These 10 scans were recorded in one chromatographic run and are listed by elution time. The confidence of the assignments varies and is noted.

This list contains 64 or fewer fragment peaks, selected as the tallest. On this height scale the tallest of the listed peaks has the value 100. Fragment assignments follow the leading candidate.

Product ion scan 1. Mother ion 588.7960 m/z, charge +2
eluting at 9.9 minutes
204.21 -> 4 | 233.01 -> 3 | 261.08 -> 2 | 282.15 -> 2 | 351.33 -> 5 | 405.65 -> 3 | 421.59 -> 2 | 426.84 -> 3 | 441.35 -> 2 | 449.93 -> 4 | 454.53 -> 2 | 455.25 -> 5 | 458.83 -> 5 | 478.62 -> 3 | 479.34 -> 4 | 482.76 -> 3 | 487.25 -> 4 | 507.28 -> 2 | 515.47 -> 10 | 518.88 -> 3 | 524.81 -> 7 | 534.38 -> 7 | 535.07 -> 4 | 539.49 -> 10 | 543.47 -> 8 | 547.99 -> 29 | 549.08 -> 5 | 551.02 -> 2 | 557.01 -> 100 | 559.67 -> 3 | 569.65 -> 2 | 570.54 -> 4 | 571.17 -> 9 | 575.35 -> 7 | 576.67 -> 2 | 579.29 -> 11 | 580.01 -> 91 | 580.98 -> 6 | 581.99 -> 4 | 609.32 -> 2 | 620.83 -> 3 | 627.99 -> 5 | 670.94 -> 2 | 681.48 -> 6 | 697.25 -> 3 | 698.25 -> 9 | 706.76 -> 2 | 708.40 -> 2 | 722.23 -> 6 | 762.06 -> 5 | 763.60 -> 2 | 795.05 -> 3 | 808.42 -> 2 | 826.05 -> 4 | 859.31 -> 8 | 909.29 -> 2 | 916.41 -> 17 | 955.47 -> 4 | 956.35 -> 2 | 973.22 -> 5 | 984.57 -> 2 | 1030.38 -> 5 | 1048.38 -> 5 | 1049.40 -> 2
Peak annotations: y2 = 204.21, y3 = 351.33, y4 = 479.34, y6 = 722.23, y7 = 859.31, y8 = 916.41, y9 2+ = 515.47, b2 = 261.08, b4 = 455.25, b6 = 698.25, b9 = 1030.38, b7-H2O = 808.42, b8-H2O = 955.47, a2 = 233.01, p-H2O 2+ = 580.01
Assignment: M(+15.99)LGHNEKFGK
Confidence: 0.99
Formula: C51H81N15O15S
Precursor mass error: +1.5 ppm
Intensity explained: 36%

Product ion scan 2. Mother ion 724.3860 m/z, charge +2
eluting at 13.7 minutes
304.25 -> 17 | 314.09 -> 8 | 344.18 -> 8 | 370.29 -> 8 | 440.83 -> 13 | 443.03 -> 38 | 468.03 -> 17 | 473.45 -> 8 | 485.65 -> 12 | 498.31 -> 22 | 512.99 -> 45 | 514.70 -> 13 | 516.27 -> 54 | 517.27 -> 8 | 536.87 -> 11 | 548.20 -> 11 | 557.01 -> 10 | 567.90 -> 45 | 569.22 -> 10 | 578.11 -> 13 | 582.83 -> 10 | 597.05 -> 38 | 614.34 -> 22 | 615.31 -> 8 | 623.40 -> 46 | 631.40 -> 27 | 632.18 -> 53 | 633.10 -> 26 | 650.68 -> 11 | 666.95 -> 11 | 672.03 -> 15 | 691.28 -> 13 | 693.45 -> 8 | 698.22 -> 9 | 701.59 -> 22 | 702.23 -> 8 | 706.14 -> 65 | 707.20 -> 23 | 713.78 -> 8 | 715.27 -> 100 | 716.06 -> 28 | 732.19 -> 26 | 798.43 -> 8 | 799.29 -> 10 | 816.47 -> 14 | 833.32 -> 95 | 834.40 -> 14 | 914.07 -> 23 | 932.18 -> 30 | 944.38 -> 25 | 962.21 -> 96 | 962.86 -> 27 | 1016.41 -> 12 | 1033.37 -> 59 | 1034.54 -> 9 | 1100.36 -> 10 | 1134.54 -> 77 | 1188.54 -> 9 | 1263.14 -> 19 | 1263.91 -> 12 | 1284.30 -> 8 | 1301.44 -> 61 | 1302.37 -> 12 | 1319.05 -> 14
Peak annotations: y4 = 516.27, y5 = 631.40, y6 = 732.19, y7 = 833.32, y8 = 962.21, y9 = 1033.37, y10 = 1134.54, y10 2+ = 567.90, y11 2+ = 632.18, b3 = 314.09, b9 = 932.18, b11 = 1188.54, b12 = 1301.44, y4-H2O = 498.31, y8-H2O = 944.38, y9-NH3 = 1016.41, b5-H2O = 468.03, b6-H2O = 597.05, b7-H2O = 698.22, b8-H2O = 799.29, b12-NH3 = 1284.30, p-H2O 2+ = 715.27, y7 M+1 = 834.40, y9 M+1 = 1034.54, b12 M+1 = 1302.37
Assignment: ALETAETTDQKIK
Confidence: 0.99
Formula: C61H106N16O24
Precursor mass error: +0.6 ppm
Intensity explained: 57%

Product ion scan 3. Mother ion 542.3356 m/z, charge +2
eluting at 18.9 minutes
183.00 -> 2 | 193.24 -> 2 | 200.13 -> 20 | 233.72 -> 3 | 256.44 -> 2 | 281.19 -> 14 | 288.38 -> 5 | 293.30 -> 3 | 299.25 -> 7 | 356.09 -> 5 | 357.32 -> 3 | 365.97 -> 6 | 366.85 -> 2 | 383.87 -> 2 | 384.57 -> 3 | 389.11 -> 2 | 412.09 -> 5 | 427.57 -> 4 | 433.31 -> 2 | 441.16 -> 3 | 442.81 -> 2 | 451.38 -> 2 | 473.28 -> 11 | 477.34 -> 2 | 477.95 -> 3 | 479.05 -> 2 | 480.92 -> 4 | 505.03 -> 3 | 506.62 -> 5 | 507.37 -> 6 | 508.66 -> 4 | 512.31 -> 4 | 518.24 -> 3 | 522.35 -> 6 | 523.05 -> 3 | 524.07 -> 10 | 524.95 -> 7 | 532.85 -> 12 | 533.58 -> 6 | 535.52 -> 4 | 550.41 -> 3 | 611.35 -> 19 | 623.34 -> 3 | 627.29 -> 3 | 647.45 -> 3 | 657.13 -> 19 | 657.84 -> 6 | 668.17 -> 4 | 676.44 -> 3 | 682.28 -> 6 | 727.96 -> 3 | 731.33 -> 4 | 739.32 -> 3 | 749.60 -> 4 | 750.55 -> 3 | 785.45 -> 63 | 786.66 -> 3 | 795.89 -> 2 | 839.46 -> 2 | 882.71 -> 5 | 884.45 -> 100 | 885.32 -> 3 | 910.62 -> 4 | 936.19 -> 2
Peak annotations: y2 = 288.38, y4 = 473.28, y6 = 657.13, y8 = 785.45, y9 = 884.45, b2 = 200.13, b3 = 299.25, b4 = 356.09, b7 = 611.35, b8 = 682.28, b2-NH3 = 183.00, b3-H2O = 281.19, b6-H2O = 522.35, y9 M+1 = 885.32
Assignment: AKVGALAANIR
Confidence: 0.99
Formula: C47H86N16O13
Precursor mass error: +0.6 ppm
Intensity explained: 61%

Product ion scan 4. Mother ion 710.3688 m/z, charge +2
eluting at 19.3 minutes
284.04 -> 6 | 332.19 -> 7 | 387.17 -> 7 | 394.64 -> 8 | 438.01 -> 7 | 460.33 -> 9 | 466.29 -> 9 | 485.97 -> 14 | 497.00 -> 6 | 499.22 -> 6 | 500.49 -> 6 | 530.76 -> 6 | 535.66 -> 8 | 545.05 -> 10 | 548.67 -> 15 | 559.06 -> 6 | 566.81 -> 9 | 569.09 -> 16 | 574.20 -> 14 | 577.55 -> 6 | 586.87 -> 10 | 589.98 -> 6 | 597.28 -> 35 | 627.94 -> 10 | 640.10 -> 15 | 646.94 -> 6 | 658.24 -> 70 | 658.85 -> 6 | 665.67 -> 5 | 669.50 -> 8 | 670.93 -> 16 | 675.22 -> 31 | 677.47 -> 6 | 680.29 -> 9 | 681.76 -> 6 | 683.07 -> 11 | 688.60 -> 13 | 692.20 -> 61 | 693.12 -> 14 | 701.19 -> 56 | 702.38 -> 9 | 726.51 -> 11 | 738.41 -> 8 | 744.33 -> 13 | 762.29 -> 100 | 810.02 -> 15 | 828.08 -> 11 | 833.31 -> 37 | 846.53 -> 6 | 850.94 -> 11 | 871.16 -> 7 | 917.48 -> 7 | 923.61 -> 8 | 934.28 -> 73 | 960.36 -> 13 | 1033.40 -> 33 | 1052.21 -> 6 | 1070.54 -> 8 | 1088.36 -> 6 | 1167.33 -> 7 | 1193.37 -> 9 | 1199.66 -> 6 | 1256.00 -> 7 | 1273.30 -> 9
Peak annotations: y3 = 332.19, y4 = 460.33, y5 = 574.20, y6 = 675.22, y7 = 762.29, y8 = 833.31, y9 = 934.28, y10 = 1033.40, y11 = 1193.37, y11 2+ = 597.28, b3 = 387.17, b6 = 658.24, b9 = 960.36, b10 = 1088.36, y7-H2O = 744.33, y9-NH3 = 917.48, b5-H2O = 569.09, b10-H2O = 1070.54, p-H2O 2+ = 701.19
Assignment: LLC(+57.02)VTASTNQNAK
Confidence: 0.99
Formula: C58H102N18O21S
Precursor mass error: +3.0 ppm
Intensity explained: 55%

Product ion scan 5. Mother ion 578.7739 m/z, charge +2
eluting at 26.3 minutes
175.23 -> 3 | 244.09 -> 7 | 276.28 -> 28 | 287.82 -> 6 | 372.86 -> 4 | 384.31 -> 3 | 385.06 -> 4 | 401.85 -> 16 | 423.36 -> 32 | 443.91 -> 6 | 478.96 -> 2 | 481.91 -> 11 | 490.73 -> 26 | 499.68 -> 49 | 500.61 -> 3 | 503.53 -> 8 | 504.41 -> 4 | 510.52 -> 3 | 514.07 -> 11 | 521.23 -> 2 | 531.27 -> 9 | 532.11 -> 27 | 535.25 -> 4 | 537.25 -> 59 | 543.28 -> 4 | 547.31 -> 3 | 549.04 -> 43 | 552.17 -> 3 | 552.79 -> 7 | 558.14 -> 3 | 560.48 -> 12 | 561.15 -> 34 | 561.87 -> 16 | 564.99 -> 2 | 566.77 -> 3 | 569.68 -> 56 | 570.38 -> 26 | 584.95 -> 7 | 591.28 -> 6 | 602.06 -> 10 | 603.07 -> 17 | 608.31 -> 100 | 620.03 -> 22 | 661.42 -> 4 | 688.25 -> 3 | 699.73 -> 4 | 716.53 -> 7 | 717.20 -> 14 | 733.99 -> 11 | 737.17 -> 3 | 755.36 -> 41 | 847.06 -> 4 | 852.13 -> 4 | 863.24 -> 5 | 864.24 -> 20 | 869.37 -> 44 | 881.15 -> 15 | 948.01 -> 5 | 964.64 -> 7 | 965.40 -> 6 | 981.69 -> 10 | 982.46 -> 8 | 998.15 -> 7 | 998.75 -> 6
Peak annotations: y1 = 175.23, y2 = 276.28, y3 = 423.36, y4 = 537.25, y5 = 608.31, y6 = 755.36, y7 = 869.37, y8 2+ = 499.68, y9 2+ = 535.25, b4 = 401.85, b5 = 549.04, b6 = 620.03, b8 = 881.15, y5-NH3 = 591.28, y8-H2O 2+ = 490.73, b4-NH3 = 385.06, b5-H2O = 531.27, b5-NH3 = 532.11, b6-H2O = 602.06, b6-NH3 = 603.07, b7-NH3 = 717.20, b8-H2O = 863.24, b8-NH3 = 864.24, a5 = 521.23, p-H2O 2+ = 569.68
Assignment: SAENFANFTR
Confidence: 0.99
Formula: C50H73N15O17
Precursor mass error: +2.0 ppm
Intensity explained: 70%

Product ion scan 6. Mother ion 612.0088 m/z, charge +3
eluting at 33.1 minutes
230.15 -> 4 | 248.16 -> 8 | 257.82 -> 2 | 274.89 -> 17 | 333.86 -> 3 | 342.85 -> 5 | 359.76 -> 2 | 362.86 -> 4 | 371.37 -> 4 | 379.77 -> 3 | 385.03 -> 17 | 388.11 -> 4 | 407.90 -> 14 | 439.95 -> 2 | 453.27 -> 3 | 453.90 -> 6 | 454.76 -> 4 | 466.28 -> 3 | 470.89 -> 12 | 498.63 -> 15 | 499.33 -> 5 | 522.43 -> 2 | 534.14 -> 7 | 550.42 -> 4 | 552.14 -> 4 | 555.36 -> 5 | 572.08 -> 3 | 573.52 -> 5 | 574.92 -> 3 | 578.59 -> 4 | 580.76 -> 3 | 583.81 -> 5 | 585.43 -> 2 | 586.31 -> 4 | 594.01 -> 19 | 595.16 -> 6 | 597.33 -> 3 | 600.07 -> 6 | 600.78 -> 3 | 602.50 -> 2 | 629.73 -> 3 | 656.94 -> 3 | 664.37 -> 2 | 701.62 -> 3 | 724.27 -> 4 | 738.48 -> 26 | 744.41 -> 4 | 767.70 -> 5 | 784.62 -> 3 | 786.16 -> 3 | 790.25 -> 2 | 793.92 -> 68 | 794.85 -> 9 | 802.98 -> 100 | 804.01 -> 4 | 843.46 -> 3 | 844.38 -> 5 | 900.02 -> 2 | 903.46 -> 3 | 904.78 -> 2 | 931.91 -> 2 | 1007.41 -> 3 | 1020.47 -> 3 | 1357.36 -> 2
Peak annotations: y3 = 362.86, y8 2+ = 466.28, y13 2+ = 738.48, b7 = 790.25, b14 2+ = 793.92, b15 2+ = 844.38, y7-NH3 = 786.16, y14 2+ or y7 = 802.98
Assignment: TKEFANVLKNLNVDTK
Confidence: 0.99
Formula: C81H136N22O26
Precursor mass error: +2.7 ppm
Intensity explained: 43%

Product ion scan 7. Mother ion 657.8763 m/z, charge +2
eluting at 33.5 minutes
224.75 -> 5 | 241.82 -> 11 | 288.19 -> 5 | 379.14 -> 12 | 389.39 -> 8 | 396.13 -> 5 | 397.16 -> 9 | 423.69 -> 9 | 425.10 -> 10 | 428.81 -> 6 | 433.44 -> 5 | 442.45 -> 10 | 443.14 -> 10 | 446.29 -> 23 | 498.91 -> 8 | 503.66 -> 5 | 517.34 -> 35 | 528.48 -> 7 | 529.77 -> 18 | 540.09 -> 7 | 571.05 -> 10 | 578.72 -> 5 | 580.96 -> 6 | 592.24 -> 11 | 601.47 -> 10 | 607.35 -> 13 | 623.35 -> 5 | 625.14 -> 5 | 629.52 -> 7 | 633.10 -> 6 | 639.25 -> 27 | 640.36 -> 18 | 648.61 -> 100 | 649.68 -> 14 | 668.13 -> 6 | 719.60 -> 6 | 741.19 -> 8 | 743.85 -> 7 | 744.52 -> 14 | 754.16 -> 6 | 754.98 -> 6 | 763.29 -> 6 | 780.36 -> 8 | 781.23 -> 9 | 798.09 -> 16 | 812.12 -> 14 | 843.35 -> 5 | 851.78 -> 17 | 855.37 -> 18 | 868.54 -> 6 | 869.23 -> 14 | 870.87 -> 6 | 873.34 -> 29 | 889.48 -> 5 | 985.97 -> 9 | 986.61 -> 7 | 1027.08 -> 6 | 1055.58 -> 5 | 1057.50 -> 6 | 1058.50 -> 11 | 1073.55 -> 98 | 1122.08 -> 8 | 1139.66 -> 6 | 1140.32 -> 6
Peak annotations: y2 = 288.19, y3 = 389.39, y4 = 446.29, y5 = 517.34, y7 = 744.52, y8 = 873.34, y9 = 986.61, y10 = 1073.55, y11 2+ = 601.47, b5 = 571.05, b8 = 869.23, y8-H2O = 855.37, y10-H2O = 1055.58, b4-NH3 = 425.10, b6-NH3 = 668.13, b7-H2O = 780.36, b7-NH3 = 781.23, p-H2O 2+ = 648.61
Assignment: IQSLENIAGTIR
Confidence: 0.99
Formula: C56H99N17O19
Precursor mass error: +5.9 ppm
Intensity explained: 50%

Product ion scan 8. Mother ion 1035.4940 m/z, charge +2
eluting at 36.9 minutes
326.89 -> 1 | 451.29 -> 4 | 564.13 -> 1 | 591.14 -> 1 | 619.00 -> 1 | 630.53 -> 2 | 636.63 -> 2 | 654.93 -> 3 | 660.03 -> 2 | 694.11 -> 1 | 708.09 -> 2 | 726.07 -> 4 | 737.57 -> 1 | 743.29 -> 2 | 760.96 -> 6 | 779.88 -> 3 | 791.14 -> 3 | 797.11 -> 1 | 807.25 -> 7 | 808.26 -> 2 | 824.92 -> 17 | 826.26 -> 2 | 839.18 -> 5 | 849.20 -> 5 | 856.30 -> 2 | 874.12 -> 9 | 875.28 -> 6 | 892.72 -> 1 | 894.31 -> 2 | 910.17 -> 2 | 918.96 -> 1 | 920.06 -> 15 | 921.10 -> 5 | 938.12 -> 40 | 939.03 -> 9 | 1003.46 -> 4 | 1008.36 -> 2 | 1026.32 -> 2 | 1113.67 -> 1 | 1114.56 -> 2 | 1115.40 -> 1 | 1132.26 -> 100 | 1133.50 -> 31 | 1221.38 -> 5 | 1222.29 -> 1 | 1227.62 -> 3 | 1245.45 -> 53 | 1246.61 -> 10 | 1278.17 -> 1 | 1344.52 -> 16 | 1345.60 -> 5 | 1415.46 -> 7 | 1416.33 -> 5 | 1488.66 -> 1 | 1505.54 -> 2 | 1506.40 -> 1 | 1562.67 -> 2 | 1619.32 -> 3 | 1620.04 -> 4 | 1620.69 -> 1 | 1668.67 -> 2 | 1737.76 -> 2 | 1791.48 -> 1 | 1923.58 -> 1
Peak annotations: y8 = 849.20, y11 = 1132.26, y12 = 1245.45, y13 = 1344.52, y14 = 1415.46, y15 = 1562.67, b6 = 654.93, b7 = 726.07, b8 = 824.92, b9 = 938.12, b12 = 1221.38, b15 = 1505.54, b16 = 1668.67, y11-H2O = 1114.56, y12-H2O = 1227.62, b7-H2O = 708.09, b8-H2O = 807.25, b9-H2O = 920.06, a9 = 910.17, b8-H2O M+1 = 808.26, b9-H2O M+1 = 921.10, b9 M+1 = 939.03, b12 M+1 = 1222.29, y12 M+1 = 1246.61, y13 M+1 = 1345.60, y14 M+1 = 1416.33, b15 M+1 = 1506.40
Assignment: M(+15.99)MGDGFAVIPADGNIYSPAK
Confidence: 0.60
Next best: MM(+15.99)GDGFAVIPADGNIYSPAK - 0.40
Too few site-determining ions to place the modification firmly.

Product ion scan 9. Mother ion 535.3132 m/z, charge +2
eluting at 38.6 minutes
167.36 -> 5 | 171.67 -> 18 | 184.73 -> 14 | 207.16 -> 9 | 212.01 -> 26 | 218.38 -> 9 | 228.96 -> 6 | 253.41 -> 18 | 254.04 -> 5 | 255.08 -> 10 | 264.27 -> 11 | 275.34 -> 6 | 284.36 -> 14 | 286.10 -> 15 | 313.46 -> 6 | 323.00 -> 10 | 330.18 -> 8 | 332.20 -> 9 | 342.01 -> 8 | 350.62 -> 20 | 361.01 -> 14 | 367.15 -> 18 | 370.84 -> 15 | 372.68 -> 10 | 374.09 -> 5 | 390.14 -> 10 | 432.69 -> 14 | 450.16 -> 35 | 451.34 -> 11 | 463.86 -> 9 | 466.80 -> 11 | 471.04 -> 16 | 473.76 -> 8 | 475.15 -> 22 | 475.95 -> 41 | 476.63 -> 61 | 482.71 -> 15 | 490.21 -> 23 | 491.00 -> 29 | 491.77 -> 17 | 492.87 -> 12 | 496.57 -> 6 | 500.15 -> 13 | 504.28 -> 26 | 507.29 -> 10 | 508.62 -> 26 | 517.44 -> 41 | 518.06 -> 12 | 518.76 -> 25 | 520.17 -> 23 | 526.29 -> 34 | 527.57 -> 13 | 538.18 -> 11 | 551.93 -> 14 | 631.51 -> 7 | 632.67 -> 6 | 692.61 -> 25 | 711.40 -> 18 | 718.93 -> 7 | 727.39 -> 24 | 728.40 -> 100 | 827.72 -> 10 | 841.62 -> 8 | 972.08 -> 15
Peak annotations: y6 = 728.40, y7 = 841.62, y8 2+ = 450.16, b3 = 228.96, b4 = 342.01, y6-NH3 = 711.40, b3-NH3 = 212.01, p-H2O 2+ = 526.29
Assignment: NGGILPMVIR
Confidence: 0.90
Formula: C47H84N14O12S
Precursor mass error: +0.4 ppm
Intensity explained: 21%

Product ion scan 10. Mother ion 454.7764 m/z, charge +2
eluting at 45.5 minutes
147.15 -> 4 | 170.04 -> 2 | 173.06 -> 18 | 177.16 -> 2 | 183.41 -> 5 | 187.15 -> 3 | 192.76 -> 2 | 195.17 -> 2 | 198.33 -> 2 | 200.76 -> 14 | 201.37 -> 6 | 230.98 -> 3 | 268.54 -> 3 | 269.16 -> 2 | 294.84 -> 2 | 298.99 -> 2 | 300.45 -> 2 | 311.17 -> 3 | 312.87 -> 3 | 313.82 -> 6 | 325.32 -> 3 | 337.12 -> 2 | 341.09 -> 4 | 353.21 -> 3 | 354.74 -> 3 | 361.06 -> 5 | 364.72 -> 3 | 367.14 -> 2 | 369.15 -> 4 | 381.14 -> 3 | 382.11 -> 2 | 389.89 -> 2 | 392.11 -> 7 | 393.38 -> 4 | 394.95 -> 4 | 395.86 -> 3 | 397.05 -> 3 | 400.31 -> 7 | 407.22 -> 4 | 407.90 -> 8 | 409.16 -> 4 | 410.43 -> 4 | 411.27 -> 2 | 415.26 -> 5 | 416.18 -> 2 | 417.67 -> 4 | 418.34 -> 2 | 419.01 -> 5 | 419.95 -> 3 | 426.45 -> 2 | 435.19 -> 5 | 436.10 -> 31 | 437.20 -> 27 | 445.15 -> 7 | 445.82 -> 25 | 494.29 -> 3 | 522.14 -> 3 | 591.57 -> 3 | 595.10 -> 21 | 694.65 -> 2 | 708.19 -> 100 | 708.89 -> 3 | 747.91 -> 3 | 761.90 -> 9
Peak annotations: y5 = 595.10, y6 = 708.19, b2 = 200.76, b4-H2O = 397.05, a2 = 173.06, p-H2O 2+ = 445.82
Assignment: SLLTSFLK
Confidence: 0.98
Formula: C43H73N9O12
Precursor mass error: +0.4 ppm
Intensity explained: 41%

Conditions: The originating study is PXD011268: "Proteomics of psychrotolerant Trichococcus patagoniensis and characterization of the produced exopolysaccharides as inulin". The sample under study is from Trichococcus patagoniensis. Experimental condition: strain: DSM 18806T; material: cells; treatment: growth at 30 °C; extract: French press lysate, in-gel tryptic digest; fraction: gel slice d. Cleavage enzyme: trypsin. Acquisition: CID on LTQ Orbitrap. The fragment scans are low resolution (about ±0.5 m/z).